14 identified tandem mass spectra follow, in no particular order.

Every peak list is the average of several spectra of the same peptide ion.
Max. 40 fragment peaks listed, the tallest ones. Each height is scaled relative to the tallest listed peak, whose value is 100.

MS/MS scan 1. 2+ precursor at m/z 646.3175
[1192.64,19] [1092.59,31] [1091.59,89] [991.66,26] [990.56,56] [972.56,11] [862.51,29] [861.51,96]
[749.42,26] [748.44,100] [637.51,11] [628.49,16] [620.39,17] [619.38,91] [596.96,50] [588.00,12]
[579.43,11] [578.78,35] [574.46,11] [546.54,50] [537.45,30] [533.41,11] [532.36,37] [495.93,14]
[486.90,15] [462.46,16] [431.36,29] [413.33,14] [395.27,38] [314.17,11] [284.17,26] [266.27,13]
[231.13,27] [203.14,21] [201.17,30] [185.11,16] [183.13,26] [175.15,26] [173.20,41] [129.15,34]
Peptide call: VTTELESHGYR 0.99
Calculated mass: 1290.6204 Da
Bond coverage: 9 of 10
Identified fragments: 175.15: y1; 395.27: y3; 532.36: y4; 619.38: y5; 748.44: y6; 861.51: y7; 990.56: y8; 495.93: y8++; 1091.59: y9; 546.54: y9++; 1192.64: y10; 596.96: y10++; 201.17: b2; 431.36: b4; 972.56: y8-H2O; 486.90: y8-H2O++; 537.45: y9-H2O++; 588.00: y10-H2O++; 183.13: b2-H2O; 284.17: b3-H2O; 413.33: b4-H2O; 173.20: a2; 637.51: parent-H2O++; 533.41: y4 iso1; 620.39: y5 iso1; 749.42: y6 iso1; 862.51: y7 iso1; 991.66: y8 iso1; 1092.59: y9 iso1

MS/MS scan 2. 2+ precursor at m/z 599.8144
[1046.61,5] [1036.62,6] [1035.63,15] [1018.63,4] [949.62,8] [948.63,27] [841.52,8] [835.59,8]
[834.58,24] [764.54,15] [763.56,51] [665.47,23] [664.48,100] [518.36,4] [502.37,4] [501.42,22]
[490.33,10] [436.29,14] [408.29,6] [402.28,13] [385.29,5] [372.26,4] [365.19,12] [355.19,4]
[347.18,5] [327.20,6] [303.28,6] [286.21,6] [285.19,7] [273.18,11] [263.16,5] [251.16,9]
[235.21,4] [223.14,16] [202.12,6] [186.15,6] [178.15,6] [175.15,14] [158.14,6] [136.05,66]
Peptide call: YSNAVYVVQR 0.99
Calculated mass: 1197.6142 Da
Bond coverage: 9 of 9
Identified fragments: 175.15: y1; 303.28: y2; 402.28: y3; 501.42: y4; 664.48: y5; 763.56: y6; 834.58: y7; 948.63: y8; 1035.63: y9; 251.16: b2; 365.19: b3; 436.29: b4; 158.14: y1-NH3; 285.19: y2-H2O; 385.29: y3-NH3; 1018.63: y9-NH3; 347.18: b3-H2O; 223.14: a2; 408.29: a4; 502.37: y4 iso1; 665.47: y5 iso1; 764.54: y6 iso1; 835.59: y7 iso1; 949.62: y8 iso1; 1036.62: y9 iso1

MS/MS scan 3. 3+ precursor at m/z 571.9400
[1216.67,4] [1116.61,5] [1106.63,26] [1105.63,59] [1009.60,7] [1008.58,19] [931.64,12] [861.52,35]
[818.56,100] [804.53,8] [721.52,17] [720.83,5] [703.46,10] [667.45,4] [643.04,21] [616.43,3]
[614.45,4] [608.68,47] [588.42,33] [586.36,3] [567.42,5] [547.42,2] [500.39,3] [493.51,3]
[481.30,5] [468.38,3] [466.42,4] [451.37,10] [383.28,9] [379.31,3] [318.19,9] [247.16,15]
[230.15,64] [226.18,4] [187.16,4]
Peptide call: YM[Oxidation]GIQPFGTDHYLR 0.99
Calculated mass: 1712.7981 Da
Bond coverage: 8 of 13
Identified fragments: 451.37: y3; 226.18: y3++; 588.42: y4; 703.46: y5; 804.53: y6; 861.52: y7; 1008.58: y8; 1105.63: y9; 481.30: b4; 1216.67: y10-NH3; 1009.60: y8 iso1; 1106.63: y9 iso1

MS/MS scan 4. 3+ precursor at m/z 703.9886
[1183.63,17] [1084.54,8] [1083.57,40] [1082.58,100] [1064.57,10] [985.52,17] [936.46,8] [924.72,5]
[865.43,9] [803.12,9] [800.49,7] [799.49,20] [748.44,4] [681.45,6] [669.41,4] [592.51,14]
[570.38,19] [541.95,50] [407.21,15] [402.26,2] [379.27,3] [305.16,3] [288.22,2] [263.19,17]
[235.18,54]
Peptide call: VYGWYEETPGETQSGHAAK 0.90
Calculated mass: 2108.9439 Da
Bond coverage: 8 of 18
Identified fragments: 570.38: y6; 799.49: y8; 985.52: y10; 1082.58: y11; 541.95: y11++; 1183.63: y12; 592.51: y12++; 803.12: y15++; 924.72: y17++; 263.19: b2; 669.41: b5; 681.45: y7-NH3; 1064.57: y11-H2O; 235.18: a2; 800.49: y8 iso1; 1083.57: y11 iso1

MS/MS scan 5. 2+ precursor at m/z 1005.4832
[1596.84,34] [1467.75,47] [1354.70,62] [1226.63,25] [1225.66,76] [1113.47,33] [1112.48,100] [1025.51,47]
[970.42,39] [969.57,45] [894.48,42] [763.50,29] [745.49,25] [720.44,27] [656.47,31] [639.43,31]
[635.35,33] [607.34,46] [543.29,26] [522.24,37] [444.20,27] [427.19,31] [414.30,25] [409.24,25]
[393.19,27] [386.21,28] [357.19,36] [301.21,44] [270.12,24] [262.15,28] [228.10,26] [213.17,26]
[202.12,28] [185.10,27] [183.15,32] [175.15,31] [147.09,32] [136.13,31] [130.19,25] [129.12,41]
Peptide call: VSNLELELSMMQLEMDK 0.99
Calculated mass: 2008.9519 Da
Bond coverage: 14 of 16
Identified fragments: 147.09: y1; 262.15: y2; 393.19: y3; 522.24: y4; 635.35: y5; 763.50: y6; 894.48: y7; 1025.51: y8; 1112.48: y9; 1225.66: y10; 1354.70: y11; 1467.75: y12; 1596.84: y13; 301.21: b3; 414.30: b4; 543.29: b5; 656.47: b6; 129.12: y1-H2O; 745.49: y6-H2O; 639.43: b6-NH3; 386.21: a4; 1113.47: y9 iso1; 1226.63: y10 iso1

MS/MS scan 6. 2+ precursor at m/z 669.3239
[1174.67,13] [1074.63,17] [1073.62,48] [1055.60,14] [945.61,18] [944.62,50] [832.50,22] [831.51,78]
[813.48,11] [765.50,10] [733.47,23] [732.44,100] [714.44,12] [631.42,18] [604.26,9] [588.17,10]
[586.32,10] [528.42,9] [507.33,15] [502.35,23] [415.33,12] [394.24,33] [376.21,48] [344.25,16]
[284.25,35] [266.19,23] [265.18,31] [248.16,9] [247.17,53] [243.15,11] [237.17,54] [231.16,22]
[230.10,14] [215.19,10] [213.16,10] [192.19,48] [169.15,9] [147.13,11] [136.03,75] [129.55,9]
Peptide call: YTELVTESMHK 0.99
Calculated mass: 1336.6333 Da
Bond coverage: 10 of 10
Identified fragments: 147.13: y1; 284.25: y2; 415.33: y3; 502.35: y4; 631.42: y5; 732.44: y6; 831.51: y7; 944.62: y8; 1073.62: y9; 1174.67: y10; 588.17: y10++; 265.18: b2; 394.24: b3; 507.33: b4; 714.44: y6-H2O; 813.48: y7-H2O; 1055.60: y9-H2O; 528.42: y9-H2O++; 247.17: b2-H2O; 376.21: b3-H2O; 237.17: a2; 733.47: y6 iso1; 832.50: y7 iso1; 945.61: y8 iso1; 1074.63: y9 iso1

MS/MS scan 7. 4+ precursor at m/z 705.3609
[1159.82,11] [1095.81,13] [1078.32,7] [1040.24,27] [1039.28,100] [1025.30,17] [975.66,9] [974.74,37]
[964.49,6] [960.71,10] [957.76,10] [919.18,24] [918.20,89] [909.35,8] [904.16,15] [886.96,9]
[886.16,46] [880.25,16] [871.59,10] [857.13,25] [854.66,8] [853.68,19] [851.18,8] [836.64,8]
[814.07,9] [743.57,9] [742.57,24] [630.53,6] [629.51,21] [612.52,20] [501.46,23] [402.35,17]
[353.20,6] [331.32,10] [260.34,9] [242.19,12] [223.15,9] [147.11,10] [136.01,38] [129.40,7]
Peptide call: YSEDRLEAEQQRAEELELQVAALK 0.99
Calculated mass: 2817.4145 Da
Bond coverage: 13 of 23
Identified fragments: 147.11: y1; 260.34: y2; 331.32: y3; 402.35: y4; 501.46: y5; 629.51: y6; 742.57: y7; 871.59: y8; 814.07: y21+++; 857.13: y22+++; 886.16: y23+++; 964.49: b8; 918.20: b15++; 974.74: b16++; 1039.28: b17++; 1159.82: b19++; 223.15: a2; 242.19: y2-H2O or y5-H2O++; 612.52: b15+++ or y6-NH3; 853.68: b14++ or y8-H2O; 1095.81: b18++ or y10-H2O; 136.01: imm(Y); 630.53: y6 iso1; 743.57: y7 iso1

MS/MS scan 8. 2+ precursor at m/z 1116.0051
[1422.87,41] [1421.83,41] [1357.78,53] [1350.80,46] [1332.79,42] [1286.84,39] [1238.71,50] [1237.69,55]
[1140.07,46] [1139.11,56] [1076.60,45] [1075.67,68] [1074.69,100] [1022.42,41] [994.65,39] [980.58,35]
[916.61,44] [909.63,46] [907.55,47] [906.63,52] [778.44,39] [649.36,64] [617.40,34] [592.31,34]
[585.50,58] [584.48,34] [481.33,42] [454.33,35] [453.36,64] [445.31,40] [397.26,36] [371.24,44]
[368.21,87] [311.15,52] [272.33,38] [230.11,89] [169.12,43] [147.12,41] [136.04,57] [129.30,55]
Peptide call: YM[Oxidation]GLEAEALEQAMEGM[Oxidation]ANLK 0.99
Calculated mass: 2229.9956 Da
Bond coverage: 12 of 19
Identified fragments: 147.12: y1; 445.31: y4; 649.36: y6; 778.44: y7; 909.63: y8; 980.58: y9; 1237.69: y11; 1350.80: y12; 1421.83: y13; 311.15: b2; 368.21: b3; 481.33: b4; 994.65: b9; 592.31: y5 or b5-H2O; 1238.71: y11 iso1; 1422.87: y13 iso1

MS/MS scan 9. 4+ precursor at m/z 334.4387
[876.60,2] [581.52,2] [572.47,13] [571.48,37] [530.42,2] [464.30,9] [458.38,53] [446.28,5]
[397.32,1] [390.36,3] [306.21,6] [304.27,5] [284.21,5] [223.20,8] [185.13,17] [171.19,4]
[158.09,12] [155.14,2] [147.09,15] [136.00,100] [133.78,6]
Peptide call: YAHSPAHLAVLR 0.90
Calculated mass: 1333.7255 Da
Bond coverage: 4 of 11
Identified fragments: 458.38: y4; 571.48: y5; 390.36: y7++; 876.60: y8; 158.09: y1-NH3; 136.00: imm(Y); 572.47: y5 iso1

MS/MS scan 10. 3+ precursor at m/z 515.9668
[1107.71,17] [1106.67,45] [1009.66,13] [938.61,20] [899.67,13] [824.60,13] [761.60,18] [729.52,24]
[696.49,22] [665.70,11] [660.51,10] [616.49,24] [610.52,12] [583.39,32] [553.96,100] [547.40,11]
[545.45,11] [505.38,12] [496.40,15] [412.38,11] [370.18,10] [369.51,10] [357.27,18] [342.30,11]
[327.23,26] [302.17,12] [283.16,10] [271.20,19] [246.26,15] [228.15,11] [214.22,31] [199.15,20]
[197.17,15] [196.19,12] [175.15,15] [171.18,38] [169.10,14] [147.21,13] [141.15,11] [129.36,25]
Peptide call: VVQIPANQLSHLAR 0.99
Calculated mass: 1544.8787 Da
Bond coverage: 11 of 13
Identified fragments: 175.15: y1; 246.26: y2; 496.40: y4; 583.39: y5; 696.49: y6; 824.60: y7; 938.61: y8; 1009.66: y9; 505.38: y9++; 1106.67: y10; 553.96: y10++; 610.52: y11++; 199.15: b2; 327.23: b3; 228.15: y2-H2O; 342.30: y3-NH3; 171.18: a2; 412.38: a4; 1107.71: y10 iso1

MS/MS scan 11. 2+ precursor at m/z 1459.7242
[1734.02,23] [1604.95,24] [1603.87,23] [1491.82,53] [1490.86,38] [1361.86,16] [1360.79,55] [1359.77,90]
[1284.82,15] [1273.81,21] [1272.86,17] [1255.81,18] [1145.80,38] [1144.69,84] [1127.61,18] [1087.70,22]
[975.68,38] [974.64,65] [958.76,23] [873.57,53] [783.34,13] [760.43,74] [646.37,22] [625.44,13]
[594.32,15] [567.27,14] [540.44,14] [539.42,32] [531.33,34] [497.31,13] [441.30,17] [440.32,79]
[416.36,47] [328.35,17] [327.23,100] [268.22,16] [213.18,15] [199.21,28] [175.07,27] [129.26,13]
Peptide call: VVQLVNSTTDEELMSQGLTLNDDLQR 0.99
Calculated mass: 2917.4339 Da
Bond coverage: 17 of 25
Identified fragments: 175.07: y1; 416.36: y3; 531.33: y4; 646.37: y5; 760.43: y6; 873.57: y7; 974.64: y8; 1087.70: y9; 1144.69: y10; 1272.86: y11; 1359.77: y12; 1490.86: y13; 1603.87: y14; 199.21: b2; 327.23: b3; 440.32: b4; 539.42: b5; 1127.61: y10-NH3; 625.44: a6; 441.30: b4 iso1; 540.44: b5 iso1; 975.68: y8 iso1; 1145.80: y10 iso1; 1360.79: y12 iso1; 1604.95: y14 iso1

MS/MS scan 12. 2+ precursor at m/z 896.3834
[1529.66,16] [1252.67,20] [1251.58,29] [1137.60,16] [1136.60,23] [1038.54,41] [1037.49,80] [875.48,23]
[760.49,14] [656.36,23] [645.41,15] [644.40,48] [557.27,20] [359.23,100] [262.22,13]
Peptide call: VYDYDVYN[Deamidated]DLGDPDK 0.99
Calculated mass: 1790.7523 Da
Bond coverage: 7 of 14
Identified fragments: 262.22: y2; 359.23: y3; 644.40: y6; 1037.49: y9; 1136.60: y10; 1251.58: y11; 1529.66: y13; 656.36: b5; 645.41: y6 iso1; 1038.54: y9 iso1; 1137.60: y10 iso1; 1252.67: y11 iso1

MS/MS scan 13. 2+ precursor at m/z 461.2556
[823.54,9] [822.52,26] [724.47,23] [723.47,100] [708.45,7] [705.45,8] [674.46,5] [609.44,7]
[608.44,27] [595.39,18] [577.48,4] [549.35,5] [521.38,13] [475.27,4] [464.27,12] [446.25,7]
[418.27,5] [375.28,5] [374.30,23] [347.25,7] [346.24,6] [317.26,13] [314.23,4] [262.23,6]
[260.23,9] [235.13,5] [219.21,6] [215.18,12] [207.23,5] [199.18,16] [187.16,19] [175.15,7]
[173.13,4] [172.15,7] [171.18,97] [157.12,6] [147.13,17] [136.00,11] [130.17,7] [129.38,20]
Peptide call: VVDSFGGLK 0.99
Calculated mass: 920.4967 Da
Bond coverage: 8 of 8
Identified fragments: 147.13: y1; 260.23: y2; 317.26: y3; 374.30: y4; 521.38: y5; 608.44: y6; 723.47: y7; 822.52: y8; 199.18: b2; 314.23: b3; 705.45: y7-H2O; 171.18: a2; 375.28: y4 iso1; 609.44: y6 iso1; 724.47: y7 iso1; 823.54: y8 iso1

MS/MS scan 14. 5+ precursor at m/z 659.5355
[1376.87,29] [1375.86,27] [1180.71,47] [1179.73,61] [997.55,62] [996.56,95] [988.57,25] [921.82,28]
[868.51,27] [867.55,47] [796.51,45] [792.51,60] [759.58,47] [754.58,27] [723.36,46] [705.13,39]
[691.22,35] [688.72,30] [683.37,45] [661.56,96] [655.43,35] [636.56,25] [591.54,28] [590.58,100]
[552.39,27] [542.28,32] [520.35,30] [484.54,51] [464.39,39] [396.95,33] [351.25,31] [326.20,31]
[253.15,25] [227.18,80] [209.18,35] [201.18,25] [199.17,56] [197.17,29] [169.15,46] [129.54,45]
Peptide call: WLHDMLAEMPEVSELHPVPDAHVPVLGFK 0.99
Calculated mass: 3292.6413 Da
Bond coverage: 13 of 28
Identified fragments: 351.25: y3; 464.39: y4; 759.58: y7; 484.54: y9++; 1179.73: y11; 590.58: y11++; 1375.86: y13; 688.72: y13++; 921.82: y17++; 723.36: y20+++; 552.39: b4; 683.37: b5; 796.51: b6; 867.55: b7; 996.56: b8; 868.51: b7 iso1; 997.55: b8 iso1; 1180.71: y11 iso1; 1376.87: y13 iso1

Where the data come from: Taxon: Zea mays. The spectra were recorded with HCD fragmentation. Fragments were measured at unit resolution, so match them within 0.5 m/z.